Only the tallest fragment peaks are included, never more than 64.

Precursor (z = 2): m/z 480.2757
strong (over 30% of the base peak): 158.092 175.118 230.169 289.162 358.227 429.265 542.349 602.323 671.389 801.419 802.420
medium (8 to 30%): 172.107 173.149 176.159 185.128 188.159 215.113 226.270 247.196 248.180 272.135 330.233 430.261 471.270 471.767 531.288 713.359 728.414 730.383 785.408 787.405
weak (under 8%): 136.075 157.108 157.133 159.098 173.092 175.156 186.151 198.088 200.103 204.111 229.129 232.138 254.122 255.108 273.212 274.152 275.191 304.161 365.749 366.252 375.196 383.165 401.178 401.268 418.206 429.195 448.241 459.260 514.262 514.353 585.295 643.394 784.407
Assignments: 175.118 y1 +R; 232.138 y2 +G; 289.162 y3 +G; 418.206 y4 +E; 531.288 y5 +L; 602.323 y6 +A; 358.227 b1 +[+229.1629]-Q; 429.265 b2 +A; 542.349 b3 +L; 671.389 b4 +E; 728.414 b5 +G; 157.108 y1-H2O; 158.092 y1-NH3; 215.113 y2-NH3; 272.135 y3-NH3; 401.178 y4-NH3; 514.262 y5-NH3; 585.295 y6-NH3; 330.233 a1; 401.268 a2; 514.353 a3; 643.394 a4; 471.270 prec-H2O++; 471.767 prec-NH3++; 157.133 AL-CO internal; 185.128 AL internal; 230.169 cleaved tag
Proposed peptide: [+229.1629]-QALEGGR (confidence 0.99)
Molecular formula: C37[13C]4H71N12[15N]O13
Precursor mass error: -3.2 ppm
Matched intensity: 64%
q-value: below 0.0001
Species: Homo sapiens

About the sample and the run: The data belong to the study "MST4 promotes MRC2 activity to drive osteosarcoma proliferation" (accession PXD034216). Species: Homo sapiens. Cell pellets lysed in SDT buffer, FASP trypsin digestion, TMT 6-plex labelling, high-pH reverse-phase fractionation, nanoLC C18 separation, Orbitrap data-dependent top10 HCD acquisition in positive mode. Sample details: strain: SaOS-2; material: osteosarcoma cells; tmt mix: MST4 overexpression and empty vector control, three replicates each. The digesting enzyme was trypsin. How were the spectra acquired? On Orbitrap Fusion, using HCD.